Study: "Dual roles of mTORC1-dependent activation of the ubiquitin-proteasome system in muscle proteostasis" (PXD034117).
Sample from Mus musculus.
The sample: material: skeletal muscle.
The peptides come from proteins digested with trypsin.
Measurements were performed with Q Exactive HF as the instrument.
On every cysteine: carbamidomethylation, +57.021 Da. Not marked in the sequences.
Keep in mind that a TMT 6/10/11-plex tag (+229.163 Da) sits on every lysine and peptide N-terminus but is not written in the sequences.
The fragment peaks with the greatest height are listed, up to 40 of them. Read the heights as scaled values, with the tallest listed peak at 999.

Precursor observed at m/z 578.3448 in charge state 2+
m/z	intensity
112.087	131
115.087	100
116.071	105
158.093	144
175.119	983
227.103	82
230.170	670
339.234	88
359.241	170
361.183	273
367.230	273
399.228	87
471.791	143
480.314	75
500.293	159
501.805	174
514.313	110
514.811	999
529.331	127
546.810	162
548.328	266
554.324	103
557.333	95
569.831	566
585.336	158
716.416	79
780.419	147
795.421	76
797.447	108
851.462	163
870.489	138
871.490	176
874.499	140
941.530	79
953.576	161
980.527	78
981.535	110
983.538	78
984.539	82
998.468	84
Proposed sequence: GQRPEAIR
Estimated probability: 0.90
Mods: only the fixed ones | Error: +2.4 ppm | Share of listed intensity explained: 43% | Order taken from the database: G1-R3, P4-E5, A6-I7
Assignments:
- 175.12: y1+
- 230.17: intact tag
- 569.83: parent-NH3++
- 359.24: y3+
- 851.46: b6-NH3+
- 585.34: y5+
- 780.42: b5-NH3+
- 158.09: y1-NH3+
- 112.09: immonium R-NH3
- 797.45: b5+
- 554.32: b3-NH3+
- 399.23: b5++